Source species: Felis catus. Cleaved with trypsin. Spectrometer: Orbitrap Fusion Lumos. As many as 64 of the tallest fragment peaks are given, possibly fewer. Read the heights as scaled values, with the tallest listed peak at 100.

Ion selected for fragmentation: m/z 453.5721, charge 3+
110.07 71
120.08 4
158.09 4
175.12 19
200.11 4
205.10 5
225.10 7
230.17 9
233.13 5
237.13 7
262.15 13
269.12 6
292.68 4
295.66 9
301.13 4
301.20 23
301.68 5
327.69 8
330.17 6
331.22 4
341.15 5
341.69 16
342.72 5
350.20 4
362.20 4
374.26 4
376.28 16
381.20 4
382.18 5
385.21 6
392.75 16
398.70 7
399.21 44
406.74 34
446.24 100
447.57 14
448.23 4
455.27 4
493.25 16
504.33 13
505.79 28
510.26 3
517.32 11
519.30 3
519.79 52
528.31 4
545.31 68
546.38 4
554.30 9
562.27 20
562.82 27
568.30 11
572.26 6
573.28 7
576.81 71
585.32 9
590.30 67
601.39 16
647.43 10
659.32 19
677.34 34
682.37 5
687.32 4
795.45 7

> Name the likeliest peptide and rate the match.
(+229.16)-TDVHSPGNFR - secure

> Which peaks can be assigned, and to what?
110.07 (imm(H)), 120.08 (imm(F)), 158.09 (y1-NH3), 175.12 (y1), 225.10 (int(HS)), 230.17 (intact tag), 237.13 (int(VH)), 269.12 (int(PGN)), 295.66 (y5 2+), 330.17 (y6-H2O 2+), 331.22 (b1), 341.69 (b4 2+), 385.21 (b5 2+), 398.70 (y7-H2O 2+), 446.24 (b2), 447.57 (prec-H2O 3+), 448.23 (y8-H2O 2+), 493.25 (y4), 510.26 (b8-H2O 2+), 517.32 (a3), 545.31 (b3), 573.28 (y5-NH3), 590.30 (y5), 659.32 (y6-H2O), 677.34 (y6), 682.37 (b4)

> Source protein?
Neprilysin (MME, A0ABI7WS94), residues 708 to 717.

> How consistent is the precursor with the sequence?
+0.2 ppm, based on a calculated m/z of 453.5720.